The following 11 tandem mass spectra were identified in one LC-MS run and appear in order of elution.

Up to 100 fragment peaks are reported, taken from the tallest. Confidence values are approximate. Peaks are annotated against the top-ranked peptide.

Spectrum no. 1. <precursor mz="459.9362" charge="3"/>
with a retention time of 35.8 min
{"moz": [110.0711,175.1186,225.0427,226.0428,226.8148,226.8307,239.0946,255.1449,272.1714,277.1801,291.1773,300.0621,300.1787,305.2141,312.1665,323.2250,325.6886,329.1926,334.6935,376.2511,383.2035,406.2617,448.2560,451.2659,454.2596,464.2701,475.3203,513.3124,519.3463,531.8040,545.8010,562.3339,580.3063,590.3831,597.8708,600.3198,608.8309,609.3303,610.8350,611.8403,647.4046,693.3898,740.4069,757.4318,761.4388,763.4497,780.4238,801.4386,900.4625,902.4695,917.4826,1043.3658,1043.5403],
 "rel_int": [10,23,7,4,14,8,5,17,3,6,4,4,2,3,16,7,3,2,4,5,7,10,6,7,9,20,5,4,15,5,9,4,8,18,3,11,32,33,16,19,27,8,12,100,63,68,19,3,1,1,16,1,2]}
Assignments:
175.1186,y1
451.2659,y3
580.3063,y4
693.3898,y5
780.4238,y6
917.4826,y7
464.2701,b5²⁺
545.8010,b6²⁺
900.4625,y7-NH3
291.1773,b2-NH3²⁺
334.6935,b3-NH3²⁺
454.2596,p-NH3³⁺
110.0711,H immonium
305.2141,intact tag
Best candidate: (+304.21)-RHSIEYLR
Conf.: almost certain
Elemental formula: C55[13C]7H101N17[15N]2O16; Stretches of unproven order: none

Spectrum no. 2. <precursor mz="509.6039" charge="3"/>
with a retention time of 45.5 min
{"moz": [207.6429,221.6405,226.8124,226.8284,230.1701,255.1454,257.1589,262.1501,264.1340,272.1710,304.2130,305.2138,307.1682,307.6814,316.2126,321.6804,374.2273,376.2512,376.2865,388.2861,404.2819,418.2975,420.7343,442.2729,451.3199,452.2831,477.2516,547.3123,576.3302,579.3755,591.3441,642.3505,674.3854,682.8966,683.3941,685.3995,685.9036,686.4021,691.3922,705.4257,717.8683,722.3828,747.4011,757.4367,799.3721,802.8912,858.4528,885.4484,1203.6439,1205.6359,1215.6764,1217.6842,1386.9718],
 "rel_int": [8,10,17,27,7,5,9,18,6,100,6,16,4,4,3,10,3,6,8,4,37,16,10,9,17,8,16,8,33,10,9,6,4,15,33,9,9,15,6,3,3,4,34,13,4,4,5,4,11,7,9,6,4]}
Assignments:
591.3441,y5
722.3828,y6
885.4484,y7
442.2729,b1
221.6405,b1²⁺
257.1589,b2²⁺
642.3505,b3
321.6804,b3²⁺
305.2138,intact tag
Best candidate: (+304.21)-HAEYMTTLTR
Conf.: highly likely
Elemental formula: C60[13C]7H108N16[15N]2O20S; Stretches of unproven order: T6-R10

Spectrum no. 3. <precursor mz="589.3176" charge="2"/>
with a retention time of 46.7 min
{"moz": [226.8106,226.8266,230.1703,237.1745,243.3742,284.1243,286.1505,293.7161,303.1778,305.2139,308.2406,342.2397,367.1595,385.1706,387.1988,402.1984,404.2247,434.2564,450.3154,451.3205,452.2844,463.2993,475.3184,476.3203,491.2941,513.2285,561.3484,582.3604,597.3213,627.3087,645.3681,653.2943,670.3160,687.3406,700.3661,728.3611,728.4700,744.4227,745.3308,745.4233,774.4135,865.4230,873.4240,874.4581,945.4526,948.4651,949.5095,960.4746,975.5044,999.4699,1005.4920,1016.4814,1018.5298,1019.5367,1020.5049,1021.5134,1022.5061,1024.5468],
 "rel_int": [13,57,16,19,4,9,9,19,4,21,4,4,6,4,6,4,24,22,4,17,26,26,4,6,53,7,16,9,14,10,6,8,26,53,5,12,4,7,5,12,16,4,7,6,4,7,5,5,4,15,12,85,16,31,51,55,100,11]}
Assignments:
303.1778,y2
404.2247,y3
687.3406,y6
491.2941,b1
645.3681,b3
774.4135,b4
286.1505,y2-NH3
387.1988,y3-NH3
670.3160,y6-NH3
463.2993,a1
284.1243,PGE internal
385.1706,PGET internal
513.2285,PGETQ internal
305.2139,intact tag
Best candidate: (+304.21)-WPGETQR
Conf.: highly likely
Elemental formula: C46[13C]7H81N13[15N]2O15; Stretches of unproven order: P2-G3, Q6-R7

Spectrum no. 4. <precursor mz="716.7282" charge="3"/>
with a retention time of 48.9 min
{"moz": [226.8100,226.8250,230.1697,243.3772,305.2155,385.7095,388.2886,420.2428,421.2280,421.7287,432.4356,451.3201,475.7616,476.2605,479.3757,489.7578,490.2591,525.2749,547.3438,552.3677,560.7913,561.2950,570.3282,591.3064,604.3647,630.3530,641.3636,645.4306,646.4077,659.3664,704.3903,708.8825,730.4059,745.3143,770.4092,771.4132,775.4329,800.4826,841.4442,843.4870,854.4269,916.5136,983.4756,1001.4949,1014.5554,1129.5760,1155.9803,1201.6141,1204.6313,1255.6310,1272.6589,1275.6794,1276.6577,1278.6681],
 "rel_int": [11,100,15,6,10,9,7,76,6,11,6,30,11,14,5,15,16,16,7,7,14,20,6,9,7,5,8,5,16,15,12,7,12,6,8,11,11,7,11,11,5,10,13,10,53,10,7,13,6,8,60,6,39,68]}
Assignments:
451.3201,y1
552.3677,y2
800.4826,y4
570.3282,b2
641.3636,b3
770.4092,b4
385.7095,b4²⁺
841.4442,b5
421.2280,b5²⁺
489.7578,b6²⁺
525.2749,b7²⁺
560.7913,b8²⁺
305.2155,intact tag
490.2591,b6²⁺ iso1
561.2950,b8²⁺ iso1
Best candidate: (+304.21)-HQAEAHAAIDTFTK(+304.21)
Conf.: almost certain
Elemental formula: C83[13C]14H152N22[15N]4O28; Stretches of unproven order: H1-Q2, I9-D10, T11-F12

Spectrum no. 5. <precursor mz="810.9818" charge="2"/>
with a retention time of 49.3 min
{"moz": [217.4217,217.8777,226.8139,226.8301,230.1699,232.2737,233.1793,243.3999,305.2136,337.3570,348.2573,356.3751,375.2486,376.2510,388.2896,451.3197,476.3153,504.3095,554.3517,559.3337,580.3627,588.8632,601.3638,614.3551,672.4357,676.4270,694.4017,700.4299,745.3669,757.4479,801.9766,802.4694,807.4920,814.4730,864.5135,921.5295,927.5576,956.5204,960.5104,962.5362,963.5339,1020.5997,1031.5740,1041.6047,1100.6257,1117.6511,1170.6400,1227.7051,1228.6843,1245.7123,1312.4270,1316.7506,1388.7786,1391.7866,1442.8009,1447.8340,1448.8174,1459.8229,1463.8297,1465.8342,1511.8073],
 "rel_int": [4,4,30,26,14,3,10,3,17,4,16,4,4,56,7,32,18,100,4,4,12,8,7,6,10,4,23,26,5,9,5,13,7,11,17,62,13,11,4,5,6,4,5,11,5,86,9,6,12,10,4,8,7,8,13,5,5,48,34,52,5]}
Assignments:
451.3197,y1
580.3627,y2
694.4017,y3
807.4920,y4
864.5135,y5
921.5295,y6
1020.5997,y7
1117.6511,y8
559.3337,y8²⁺
1245.7123,y9
376.2510,b1
504.3095,b2
601.3638,b3
700.4299,b4
757.4479,b5
814.4730,b6
927.5576,b7
1041.6047,b8
1170.6400,b9
1100.6257,y8-NH3
1227.7051,y9-H2O
1228.6843,y9-NH3
614.3551,y9-H2O²⁺
348.2573,a1
476.3153,a2
672.4357,a4
801.9766,p-H2O²⁺
802.4694,p-NH3²⁺
305.2136,intact tag
Best candidate: (+304.21)-AQPVGGLNEK(+304.21)
Conf.: almost certain
Elemental formula: C59[13C]14H123N15[15N]4O21; Stretches of unproven order: none

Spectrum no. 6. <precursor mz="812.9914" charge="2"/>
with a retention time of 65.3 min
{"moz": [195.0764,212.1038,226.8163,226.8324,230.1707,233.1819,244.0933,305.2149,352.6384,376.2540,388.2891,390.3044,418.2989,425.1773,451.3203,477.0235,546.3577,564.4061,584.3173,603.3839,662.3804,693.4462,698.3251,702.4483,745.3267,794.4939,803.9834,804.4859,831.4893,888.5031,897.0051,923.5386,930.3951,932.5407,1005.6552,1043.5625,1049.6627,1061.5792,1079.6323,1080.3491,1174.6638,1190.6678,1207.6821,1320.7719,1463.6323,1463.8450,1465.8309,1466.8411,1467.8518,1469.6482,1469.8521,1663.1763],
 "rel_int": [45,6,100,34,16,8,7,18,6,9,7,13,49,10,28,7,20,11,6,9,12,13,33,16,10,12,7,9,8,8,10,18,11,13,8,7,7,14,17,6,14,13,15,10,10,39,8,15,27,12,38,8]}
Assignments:
451.3203,y1
564.4061,y2
693.4462,y3
794.4939,y4
923.5386,y5
1079.6323,y7
1207.6821,y8
418.2989,b1
546.3577,b2
603.3839,b3
702.4483,b4
831.4893,b5
932.5407,b6
1061.5792,b7
1174.6638,b8
1190.6678,y8-NH3
1043.5625,b7-H2O
390.3044,a1
803.9834,p-H2O²⁺
804.4859,p-NH3²⁺
305.2149,intact tag
Best candidate: (+304.21)-IQGVETELK(+304.21)
Conf.: almost certain
Elemental formula: C60[13C]14H127N13[15N]4O22; Stretches of unproven order: none

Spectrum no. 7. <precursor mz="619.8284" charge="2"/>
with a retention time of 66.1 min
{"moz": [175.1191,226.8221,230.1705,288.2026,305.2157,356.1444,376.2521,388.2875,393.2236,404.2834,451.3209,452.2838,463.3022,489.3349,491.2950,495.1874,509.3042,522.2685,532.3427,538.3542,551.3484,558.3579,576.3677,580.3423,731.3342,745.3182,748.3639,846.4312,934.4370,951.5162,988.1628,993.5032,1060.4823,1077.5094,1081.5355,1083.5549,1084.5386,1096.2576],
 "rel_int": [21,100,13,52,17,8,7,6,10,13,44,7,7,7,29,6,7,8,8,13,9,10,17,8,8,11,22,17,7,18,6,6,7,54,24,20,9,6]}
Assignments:
175.1191,y1
393.2236,y3
522.2685,y4
748.3639,y6
491.2950,b1
846.4312,b4
993.5032,b5
731.3342,y6-NH3
463.3022,a1
305.2157,intact tag
Best candidate: (+304.21)-WPEEFAR
Conf.: almost certain
Elemental formula: C52[13C]7H84N12[15N]2O15; Stretches of unproven order: P2-E3

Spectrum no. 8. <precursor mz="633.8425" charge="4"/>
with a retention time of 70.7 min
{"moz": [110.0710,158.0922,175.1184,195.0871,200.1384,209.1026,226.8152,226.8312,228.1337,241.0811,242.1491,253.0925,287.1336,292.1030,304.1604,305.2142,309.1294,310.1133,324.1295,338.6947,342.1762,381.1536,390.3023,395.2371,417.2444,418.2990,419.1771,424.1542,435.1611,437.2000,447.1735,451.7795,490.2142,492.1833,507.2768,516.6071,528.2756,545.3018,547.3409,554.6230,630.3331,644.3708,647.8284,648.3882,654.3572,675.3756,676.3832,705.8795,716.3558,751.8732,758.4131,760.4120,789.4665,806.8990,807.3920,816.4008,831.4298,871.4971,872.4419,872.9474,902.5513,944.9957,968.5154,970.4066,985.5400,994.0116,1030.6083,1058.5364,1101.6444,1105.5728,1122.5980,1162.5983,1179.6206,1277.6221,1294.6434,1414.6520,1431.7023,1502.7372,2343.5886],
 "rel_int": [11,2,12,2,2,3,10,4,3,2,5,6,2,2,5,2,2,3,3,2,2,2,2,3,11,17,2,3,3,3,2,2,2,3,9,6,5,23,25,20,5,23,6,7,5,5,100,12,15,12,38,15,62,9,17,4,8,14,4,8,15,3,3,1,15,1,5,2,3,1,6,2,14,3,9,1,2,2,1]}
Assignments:
175.1184,y1
304.1604,y2
417.2444,y3
545.3018,y4
644.3708,y5
758.4131,y6
871.4971,y7
985.5400,y8
1122.5980,y9
1179.6206,y10
1294.6434,y11
647.8284,y11²⁺
1431.7023,y12
716.3558,y12²⁺
1502.7372,y13
751.8732,y13²⁺
872.4419,y15²⁺
418.2990,b1
547.3409,b2
676.3832,b3
789.4665,b4
902.5513,b5
1030.6083,b6
1101.6444,b7
705.8795,b10²⁺
516.6071,b11³⁺
831.4298,b12²⁺
554.6230,b12³⁺
944.9957,b14²⁺
630.3331,b14³⁺
158.0922,y1-NH3
287.1336,y2-NH3
528.2756,y4-NH3
968.5154,y8-NH3
1105.5728,y9-NH3
1162.5983,y10-NH3
1277.6221,y11-NH3
806.8990,y14-H2O²⁺
807.3920,y14-NH3²⁺
390.3023,a1
648.3882,a3
195.0871,GH internal
200.1384,NL-CO internal
209.1026,AH internal
228.1337,NL internal
242.1491,IQ internal
253.0925,HD internal
309.1294,GHN internal
310.1133,HDG internal
324.1295,AHD internal
342.1762,NLN internal
381.1536,AHDG internal
424.1542,DGHN internal
447.1735,HDGH internal
110.0710,H immonium
305.2142,intact tag
872.9474,y15²⁺ iso1
Best candidate: (+304.21)-LEEIIQAHDGHNLNVQLER
Conf.: almost certain
Elemental formula: C103[13C]7H179N31[15N]2O35; Stretches of unproven order: none

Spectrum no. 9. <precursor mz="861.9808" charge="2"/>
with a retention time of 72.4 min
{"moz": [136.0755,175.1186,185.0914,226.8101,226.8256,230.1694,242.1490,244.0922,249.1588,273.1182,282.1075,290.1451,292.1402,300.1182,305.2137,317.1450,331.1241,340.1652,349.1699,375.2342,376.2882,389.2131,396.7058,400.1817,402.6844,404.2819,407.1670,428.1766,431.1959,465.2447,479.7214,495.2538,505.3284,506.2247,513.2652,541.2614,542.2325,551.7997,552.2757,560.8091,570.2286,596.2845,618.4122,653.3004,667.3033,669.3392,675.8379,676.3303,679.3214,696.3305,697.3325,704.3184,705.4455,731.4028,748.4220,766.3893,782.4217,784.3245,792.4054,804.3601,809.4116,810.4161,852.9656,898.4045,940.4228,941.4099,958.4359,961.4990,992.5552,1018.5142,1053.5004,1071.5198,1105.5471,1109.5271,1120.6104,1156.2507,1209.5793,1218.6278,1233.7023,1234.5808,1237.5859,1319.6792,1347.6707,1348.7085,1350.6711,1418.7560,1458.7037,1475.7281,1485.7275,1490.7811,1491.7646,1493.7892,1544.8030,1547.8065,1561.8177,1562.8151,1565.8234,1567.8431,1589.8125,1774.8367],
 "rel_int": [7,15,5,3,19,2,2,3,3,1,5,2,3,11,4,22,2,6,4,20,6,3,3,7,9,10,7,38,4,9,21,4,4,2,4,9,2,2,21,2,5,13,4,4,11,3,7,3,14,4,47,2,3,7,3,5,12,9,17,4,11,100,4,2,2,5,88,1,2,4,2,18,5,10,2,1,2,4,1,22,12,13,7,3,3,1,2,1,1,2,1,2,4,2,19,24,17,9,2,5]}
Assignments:
175.1186,y1
375.2342,y3
731.4028,y7
961.4990,y9
1018.5142,y10
1105.5471,y11
1218.6278,y12
1319.6792,y13
404.2819,b1
505.3284,b2
618.4122,b3
705.4455,b4
992.5552,b7
1120.6104,b9
1233.7023,b10
376.2882,a1
305.2137,intact tag
Best candidate: (+304.21)-VTLSGTEGALDSLR
Conf.: highly likely
Elemental formula: C67[13C]7H128N18[15N]2O26; Stretches of unproven order: T6-E7, G8-A9, S12-L13

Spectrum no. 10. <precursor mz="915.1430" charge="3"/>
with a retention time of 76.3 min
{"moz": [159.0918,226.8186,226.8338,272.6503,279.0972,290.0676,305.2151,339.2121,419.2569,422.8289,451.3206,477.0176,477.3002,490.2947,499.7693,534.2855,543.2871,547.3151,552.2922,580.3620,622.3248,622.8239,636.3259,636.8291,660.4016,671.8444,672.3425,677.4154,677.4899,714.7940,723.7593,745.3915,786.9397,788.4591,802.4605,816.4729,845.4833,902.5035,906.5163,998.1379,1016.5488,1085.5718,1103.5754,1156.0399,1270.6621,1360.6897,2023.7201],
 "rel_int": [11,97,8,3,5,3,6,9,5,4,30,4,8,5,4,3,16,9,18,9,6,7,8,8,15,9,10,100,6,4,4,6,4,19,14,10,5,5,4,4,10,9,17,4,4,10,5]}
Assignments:
451.3206,y1
580.3620,y2
677.4154,y3
339.2121,y3²⁺
1270.6621,y8
419.2569,b1
490.2947,b2
547.3151,b3
660.4016,b4
788.4591,b5
845.4833,b6
902.5035,b7
1016.5488,b8
1103.5754,b9
1360.6897,b11
1085.5718,b9-H2O
279.0972,YD internal
159.0918,W immonium
305.2151,intact tag
Best candidate: (+304.21)-NAGLQGGNSWAIYDDSLPEK(+304.21)
Conf.: almost certain
Elemental formula: C109[13C]14H189N27[15N]4O39; Stretches of unproven order: W10-A11, Y13-L17

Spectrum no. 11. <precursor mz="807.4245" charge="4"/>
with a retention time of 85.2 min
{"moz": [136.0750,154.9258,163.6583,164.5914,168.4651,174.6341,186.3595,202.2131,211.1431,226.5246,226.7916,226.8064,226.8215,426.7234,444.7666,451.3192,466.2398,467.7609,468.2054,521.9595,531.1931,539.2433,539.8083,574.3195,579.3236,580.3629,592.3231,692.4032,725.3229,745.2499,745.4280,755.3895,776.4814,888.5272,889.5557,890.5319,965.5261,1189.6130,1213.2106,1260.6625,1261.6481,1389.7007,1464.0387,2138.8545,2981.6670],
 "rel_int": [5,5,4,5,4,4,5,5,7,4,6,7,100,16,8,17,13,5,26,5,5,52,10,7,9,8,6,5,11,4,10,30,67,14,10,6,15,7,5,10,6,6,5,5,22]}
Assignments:
466.2398,y3
579.3236,y4
692.4032,y5
888.5272,y7
444.7666,y7²⁺
1189.6130,y10
1260.6625,y11
592.3231,b3
755.3895,b4
965.5261,b6
574.3195,b3-H2O
136.0750,Y immonium
Best candidate: (+304.21)-AESYPLLLSADTTTAQAGDEPVLIYQR
Conf.: highly likely
Elemental formula: C137[13C]7H229N33[15N]2O48; Stretches of unproven order: A1-S3, P5-L6, L7-Q16, G18-E20, P21-V22, Y25-R27

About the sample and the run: Proteins were cut into peptides with trypsin. The measurements were made on Orbitrap Fusion Lumos.